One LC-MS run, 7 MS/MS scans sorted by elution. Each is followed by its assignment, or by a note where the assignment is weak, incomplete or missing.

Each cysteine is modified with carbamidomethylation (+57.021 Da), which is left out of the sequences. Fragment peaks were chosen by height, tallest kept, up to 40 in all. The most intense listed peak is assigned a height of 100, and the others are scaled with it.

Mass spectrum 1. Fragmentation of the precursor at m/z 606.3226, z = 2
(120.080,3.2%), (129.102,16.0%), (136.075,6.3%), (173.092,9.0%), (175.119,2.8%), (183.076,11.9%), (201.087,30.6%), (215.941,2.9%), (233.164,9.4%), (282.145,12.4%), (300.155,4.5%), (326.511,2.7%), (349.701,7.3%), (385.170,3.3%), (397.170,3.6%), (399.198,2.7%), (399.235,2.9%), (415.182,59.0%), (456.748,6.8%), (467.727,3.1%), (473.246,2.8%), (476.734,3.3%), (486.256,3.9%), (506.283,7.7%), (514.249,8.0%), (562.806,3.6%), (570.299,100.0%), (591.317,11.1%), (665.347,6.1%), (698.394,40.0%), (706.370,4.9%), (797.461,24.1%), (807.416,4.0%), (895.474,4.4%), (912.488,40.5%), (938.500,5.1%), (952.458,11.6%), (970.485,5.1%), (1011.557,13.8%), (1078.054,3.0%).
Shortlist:
1. [+26.0157]-SSVDVKPGSGPR [low, 50%]
2. another sequence or form [low, 50%]
Marked peaks:
(120.080,3.2%) (none), (129.102,16.0%) (none), (136.075,6.3%) (none), (173.092,9.0%) (a2), (175.119,2.8%) (y1), (183.076,11.9%) (b2-H2O), (201.087,30.6%) (b2), (215.941,2.9%) (none), (233.164,9.4%) (none), (282.145,12.4%) (b3-H2O), (300.155,4.5%) (b3), (326.511,2.7%) (none), (349.701,7.3%) (y7^2), (385.170,3.3%) (none), (397.170,3.6%) (b4-H2O), (399.198,2.7%) (y4-NH3), (399.235,2.9%) (y8^2), (415.182,59.0%) (b4), (456.748,6.8%) (y9^2), (467.727,3.1%) (none), (473.246,2.8%) (y5), (476.734,3.3%) (none), (486.256,3.9%) (a5), (506.283,7.7%) (y10^2), (514.249,8.0%) (b5), (562.806,3.6%) (none), (570.299,100.0%) (y6), (591.317,11.1%) (none), (665.347,6.1%) (none), (698.394,40.0%) (y7), (706.370,4.9%) (none), (797.461,24.1%) (y8), (807.416,4.0%) (none), (895.474,4.4%) (none), (912.488,40.5%) (y9), (938.500,5.1%) (none), (952.458,11.6%) (none), (970.485,5.1%) (none), (1011.557,13.8%) (y10), (1078.054,3.0%) (none).

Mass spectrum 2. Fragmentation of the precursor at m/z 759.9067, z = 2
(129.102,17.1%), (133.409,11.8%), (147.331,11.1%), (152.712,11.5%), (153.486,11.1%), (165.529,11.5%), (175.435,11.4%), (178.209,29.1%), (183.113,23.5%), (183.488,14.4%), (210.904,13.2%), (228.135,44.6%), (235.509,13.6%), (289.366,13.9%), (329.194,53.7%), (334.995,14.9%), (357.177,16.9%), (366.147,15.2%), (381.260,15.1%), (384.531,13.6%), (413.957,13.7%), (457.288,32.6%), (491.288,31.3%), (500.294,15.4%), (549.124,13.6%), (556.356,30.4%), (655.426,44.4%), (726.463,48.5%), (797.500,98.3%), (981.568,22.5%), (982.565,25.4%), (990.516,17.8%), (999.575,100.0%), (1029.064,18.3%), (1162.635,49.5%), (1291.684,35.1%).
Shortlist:
1. GAVEYW[+15.9949]AAVVKPGR [high, 90%]
Mass error: -0.1 ppm | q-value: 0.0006 | Protein: Large ribosomal subunit protein uL16 (rplP, A5FMZ3)
Marked peaks:
(129.102,17.1%) (none), (133.409,11.8%) (none), (147.331,11.1%) (none), (152.712,11.5%) (none), (153.486,11.1%) (none), (165.529,11.5%) (none), (175.435,11.4%) (none), (178.209,29.1%) (none), (183.113,23.5%) (none), (183.488,14.4%) (none), (210.904,13.2%) (none), (228.135,44.6%) (b3), (235.509,13.6%) (none), (289.366,13.9%) (none), (329.194,53.7%) (y3), (334.995,14.9%) (none), (357.177,16.9%) (b4), (366.147,15.2%) (internal-YW[+15.9949]), (381.260,15.1%) (none), (384.531,13.6%) (none), (413.957,13.7%) (none), (457.288,32.6%) (y4), (491.288,31.3%) (none), (500.294,15.4%) (y9^2), (549.124,13.6%) (none), (556.356,30.4%) (y5), (655.426,44.4%) (y6), (726.463,48.5%) (y7), (797.500,98.3%) (y8), (981.568,22.5%) (none), (982.565,25.4%) (none), (990.516,17.8%) (none), (999.575,100.0%) (y9), (1029.064,18.3%) (none), (1162.635,49.5%) (y10), (1291.684,35.1%) (y11).

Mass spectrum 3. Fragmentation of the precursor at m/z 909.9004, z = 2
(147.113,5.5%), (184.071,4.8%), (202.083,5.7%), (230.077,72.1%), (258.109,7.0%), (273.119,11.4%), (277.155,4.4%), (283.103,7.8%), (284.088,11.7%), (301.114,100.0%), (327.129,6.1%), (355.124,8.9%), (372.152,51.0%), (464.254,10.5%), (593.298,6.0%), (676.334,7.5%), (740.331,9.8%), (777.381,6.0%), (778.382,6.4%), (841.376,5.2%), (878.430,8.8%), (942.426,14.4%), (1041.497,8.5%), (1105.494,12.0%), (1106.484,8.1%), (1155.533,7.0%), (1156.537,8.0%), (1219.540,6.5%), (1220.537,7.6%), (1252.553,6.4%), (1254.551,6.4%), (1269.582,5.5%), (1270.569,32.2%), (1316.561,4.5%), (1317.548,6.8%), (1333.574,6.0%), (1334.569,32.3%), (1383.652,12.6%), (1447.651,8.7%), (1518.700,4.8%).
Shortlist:
1. NDAAIN[+0.9840]NYTTM[+15.9949]ESMVK [moderate, 70%]
2. NDAAINN[+0.9840]YTTM[+15.9949]ESMVK [very low, 30%]
Same sequence; the site is what is uncertain.
Protein: Dipeptidyl-peptidase (Fjoh_0416, A5FMW8)
Marked peaks, taking the likeliest candidate:
(147.113,5.5%) (y1), (184.071,4.8%) (none), (202.083,5.7%) (a2), (230.077,72.1%) (b2), (258.109,7.0%) (internal-DAA), (273.119,11.4%) (a3), (277.155,4.4%) (none), (283.103,7.8%) (b3-H2O), (284.088,11.7%) (b3-NH3), (301.114,100.0%) (b3), (327.129,6.1%) (none), (355.124,8.9%) (b4-NH3), (372.152,51.0%) (b4), (464.254,10.5%) (y4), (593.298,6.0%) (y5), (676.334,7.5%) (y6-CH4SO), (740.331,9.8%) (y6), (777.381,6.0%) (y7-CH4SO), (778.382,6.4%) (none), (841.376,5.2%) (y7), (878.430,8.8%) (y8-CH4SO), (942.426,14.4%) (y8), (1041.497,8.5%) (y9-CH4SO), (1105.494,12.0%) (y9), (1106.484,8.1%) (none), (1155.533,7.0%) (y10-CH4SO), (1156.537,8.0%) (y10-CH4SO 13C), (1219.540,6.5%) (y10), (1220.537,7.6%) (y10 13C), (1252.553,6.4%) (none), (1254.551,6.4%) (none), (1269.582,5.5%) (none), (1270.569,32.2%) (y11-CH4SO), (1316.561,4.5%) (y11-H2O), (1317.548,6.8%) (y11-NH3), (1333.574,6.0%) (none), (1334.569,32.3%) (y11), (1383.652,12.6%) (y12-CH4SO), (1447.651,8.7%) (y12), (1518.700,4.8%) (y13).

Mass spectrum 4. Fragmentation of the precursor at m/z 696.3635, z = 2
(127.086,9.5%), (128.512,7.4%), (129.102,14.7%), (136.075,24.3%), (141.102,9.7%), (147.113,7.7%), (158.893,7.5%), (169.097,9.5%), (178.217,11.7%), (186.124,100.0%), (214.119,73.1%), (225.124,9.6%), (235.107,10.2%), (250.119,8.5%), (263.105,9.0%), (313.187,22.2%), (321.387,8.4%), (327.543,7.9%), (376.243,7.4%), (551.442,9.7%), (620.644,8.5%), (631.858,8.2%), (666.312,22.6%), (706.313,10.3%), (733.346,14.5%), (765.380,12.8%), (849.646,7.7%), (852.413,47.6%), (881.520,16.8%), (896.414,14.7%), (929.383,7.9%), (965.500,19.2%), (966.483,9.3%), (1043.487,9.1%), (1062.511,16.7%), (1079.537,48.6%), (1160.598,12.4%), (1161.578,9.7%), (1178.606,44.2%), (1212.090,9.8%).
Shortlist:
1. NVVNLSVM[+31.9898]ENLK [high, 85%]
2. another sequence or form [very low, 15%]
Mass error: -0.1 ppm | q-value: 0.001 | Protein: Uncharacterized protein (Fjoh_3420, A5FEC9)
Marked peaks:
(127.086,9.5%) (none), (128.512,7.4%) (none), (129.102,14.7%) (y1-H2O), (136.075,24.3%) (none), (141.102,9.7%) (none), (147.113,7.7%) (y1), (158.893,7.5%) (none), (169.097,9.5%) (none), (178.217,11.7%) (none), (186.124,100.0%) (a2), (214.119,73.1%) (b2), (225.124,9.6%) (none), (235.107,10.2%) (none), (250.119,8.5%) (none), (263.105,9.0%) (internal-VM[+31.9898]), (313.187,22.2%) (b3), (321.387,8.4%) (none), (327.543,7.9%) (none), (376.243,7.4%) (none), (551.442,9.7%) (none), (620.644,8.5%) (none), (631.858,8.2%) (none), (666.312,22.6%) (y5), (706.313,10.3%) (none), (733.346,14.5%) (none), (765.380,12.8%) (y6), (849.646,7.7%) (none), (852.413,47.6%) (y7), (881.520,16.8%) (none), (896.414,14.7%) (none), (929.383,7.9%) (none), (965.500,19.2%) (y8), (966.483,9.3%) (none), (1043.487,9.1%) (none), (1062.511,16.7%) (y9-NH3), (1079.537,48.6%) (y9), (1160.598,12.4%) (y10-H2O), (1161.578,9.7%) (y10-NH3), (1178.606,44.2%) (y10), (1212.090,9.8%) (none).

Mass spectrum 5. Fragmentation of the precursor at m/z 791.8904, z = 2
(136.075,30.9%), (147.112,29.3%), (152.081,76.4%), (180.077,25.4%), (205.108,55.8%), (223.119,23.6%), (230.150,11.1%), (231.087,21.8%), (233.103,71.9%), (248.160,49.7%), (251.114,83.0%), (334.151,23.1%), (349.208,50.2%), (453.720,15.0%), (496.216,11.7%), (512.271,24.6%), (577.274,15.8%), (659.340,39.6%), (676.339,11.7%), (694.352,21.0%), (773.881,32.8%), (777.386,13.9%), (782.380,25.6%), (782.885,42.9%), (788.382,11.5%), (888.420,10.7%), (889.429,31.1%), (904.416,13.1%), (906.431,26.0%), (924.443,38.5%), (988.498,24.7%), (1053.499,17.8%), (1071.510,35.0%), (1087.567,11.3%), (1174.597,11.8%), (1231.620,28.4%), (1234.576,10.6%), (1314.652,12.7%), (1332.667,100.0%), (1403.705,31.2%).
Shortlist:
1. [+42.0106]-HATGSVVTEFYTTK [moderate, 80%]
2. another sequence or form [very low, 20%]
Marked peaks:
(136.075,30.9%) (immonium Y), (147.112,29.3%) (y1), (152.081,76.4%) (a1), (180.077,25.4%) (b1), (205.108,55.8%) (none), (223.119,23.6%) (a2), (230.150,11.1%) (y2-H2O), (231.087,21.8%) (none), (233.103,71.9%) (b2-H2O), (248.160,49.7%) (y2), (251.114,83.0%) (b2), (334.151,23.1%) (b3-H2O), (349.208,50.2%) (y3), (453.720,15.0%) (b9-H2O^2), (496.216,11.7%) (b5), (512.271,24.6%) (y4), (577.274,15.8%) (b6-H2O), (659.340,39.6%) (y5), (676.339,11.7%) (b7-H2O), (694.352,21.0%) (b7), (773.881,32.8%) (none), (777.386,13.9%) (b8-H2O), (782.380,25.6%) (none), (782.885,42.9%) (prec-H2O^2), (788.382,11.5%) (y6), (888.420,10.7%) (none), (889.429,31.1%) (y7), (904.416,13.1%) (none), (906.431,26.0%) (b9-H2O), (924.443,38.5%) (b9), (988.498,24.7%) (y8), (1053.499,17.8%) (b10-H2O), (1071.510,35.0%) (b10), (1087.567,11.3%) (y9), (1174.597,11.8%) (y10), (1231.620,28.4%) (y11), (1234.576,10.6%) (b11), (1314.652,12.7%) (y12-H2O), (1332.667,100.0%) (y12), (1403.705,31.2%) (y13).

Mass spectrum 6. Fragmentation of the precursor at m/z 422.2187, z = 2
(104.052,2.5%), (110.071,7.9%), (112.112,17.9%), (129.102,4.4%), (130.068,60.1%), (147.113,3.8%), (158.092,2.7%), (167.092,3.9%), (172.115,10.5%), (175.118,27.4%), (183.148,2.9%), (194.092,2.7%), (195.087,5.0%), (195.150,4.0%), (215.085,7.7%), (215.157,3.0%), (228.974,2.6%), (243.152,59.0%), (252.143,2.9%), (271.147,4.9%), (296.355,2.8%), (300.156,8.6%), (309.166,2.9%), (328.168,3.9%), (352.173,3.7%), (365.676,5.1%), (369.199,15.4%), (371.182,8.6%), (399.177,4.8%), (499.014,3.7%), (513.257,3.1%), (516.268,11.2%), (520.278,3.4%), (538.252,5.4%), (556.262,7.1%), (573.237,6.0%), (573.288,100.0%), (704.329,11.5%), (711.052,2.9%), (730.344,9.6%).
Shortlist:
1. [+26.0157]-LMGFGHR [low, 55%]
2. another sequence or form [low, 45%]
Marked peaks:
(104.052,2.5%) (immonium M), (110.071,7.9%) (immonium H), (112.112,17.9%) (a1), (129.102,4.4%) (none), (130.068,60.1%) (none), (147.113,3.8%) (none), (158.092,2.7%) (y1-NH3), (167.092,3.9%) (internal-GH-CO), (172.115,10.5%) (none), (175.118,27.4%) (y1), (183.148,2.9%) (none), (194.092,2.7%) (none), (195.087,5.0%) (internal-GH), (195.150,4.0%) (none), (215.085,7.7%) (none), (215.157,3.0%) (none), (228.974,2.6%) (none), (243.152,59.0%) (a2), (252.143,2.9%) (none), (271.147,4.9%) (b2), (296.355,2.8%) (none), (300.156,8.6%) (none), (309.166,2.9%) (none), (328.168,3.9%) (b3), (352.173,3.7%) (y3-NH3), (365.676,5.1%) (none), (369.199,15.4%) (y3), (371.182,8.6%) (none), (399.177,4.8%) (internal-GFGH), (499.014,3.7%) (none), (513.257,3.1%) (none), (516.268,11.2%) (y4), (520.278,3.4%) (none), (538.252,5.4%) (none), (556.262,7.1%) (y5-NH3), (573.237,6.0%) (none), (573.288,100.0%) (y5), (704.329,11.5%) (y6), (711.052,2.9%) (none), (730.344,9.6%) (none).

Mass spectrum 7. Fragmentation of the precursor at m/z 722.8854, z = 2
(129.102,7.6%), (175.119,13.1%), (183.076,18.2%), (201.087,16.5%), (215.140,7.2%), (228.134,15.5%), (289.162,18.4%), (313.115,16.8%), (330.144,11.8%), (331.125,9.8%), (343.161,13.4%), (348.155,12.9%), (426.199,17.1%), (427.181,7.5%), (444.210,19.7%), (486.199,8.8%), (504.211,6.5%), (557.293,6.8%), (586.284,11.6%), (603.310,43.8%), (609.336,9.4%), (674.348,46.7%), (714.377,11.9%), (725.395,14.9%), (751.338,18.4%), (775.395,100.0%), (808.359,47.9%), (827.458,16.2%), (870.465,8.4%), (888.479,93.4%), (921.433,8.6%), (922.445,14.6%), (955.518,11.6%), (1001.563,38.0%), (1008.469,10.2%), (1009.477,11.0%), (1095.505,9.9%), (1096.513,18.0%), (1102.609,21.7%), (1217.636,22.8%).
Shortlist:
1. INDTLLTAPTSE[+14.0157]R [high, 85%]
2. another sequence or form [very low, 15%]
Mass error: -0.5 ppm | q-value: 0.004 | Protein: Branched-chain-amino-acid aminotransferase (Fjoh_4770, A5FAK5)
Marked peaks:
(129.102,7.6%) (none), (175.119,13.1%) (y1), (183.076,18.2%) (none), (201.087,16.5%) (none), (215.140,7.2%) (internal-TL), (228.134,15.5%) (b2), (289.162,18.4%) (none), (313.115,16.8%) (internal-NDT-H2O), (330.144,11.8%) (none), (331.125,9.8%) (internal-NDT), (343.161,13.4%) (b3), (348.155,12.9%) (none), (426.199,17.1%) (b4-H2O), (427.181,7.5%) (b4-NH3), (444.210,19.7%) (b4), (486.199,8.8%) (none), (504.211,6.5%) (none), (557.293,6.8%) (b5), (586.284,11.6%) (y5-NH3), (603.310,43.8%) (y5), (609.336,9.4%) (none), (674.348,46.7%) (y6), (714.377,11.9%) (prec-NH3^2), (725.395,14.9%) (none), (751.338,18.4%) (none), (775.395,100.0%) (y7), (808.359,47.9%) (none), (827.458,16.2%) (none), (870.465,8.4%) (y8-H2O), (888.479,93.4%) (y8), (921.433,8.6%) (none), (922.445,14.6%) (none), (955.518,11.6%) (none), (1001.563,38.0%) (y9), (1008.469,10.2%) (none), (1009.477,11.0%) (none), (1095.505,9.9%) (none), (1096.513,18.0%) (none), (1102.609,21.7%) (y10), (1217.636,22.8%) (y11).

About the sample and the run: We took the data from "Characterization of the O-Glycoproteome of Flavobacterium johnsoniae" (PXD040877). Sample species: Flavobacterium johnsoniae UW101. Experimental condition: strain: UW101; extract: SDS-PAGE gel bands, trypsin digest. Proteolysis was carried out with trypsin. Recorded on Orbitrap Fusion Lumos.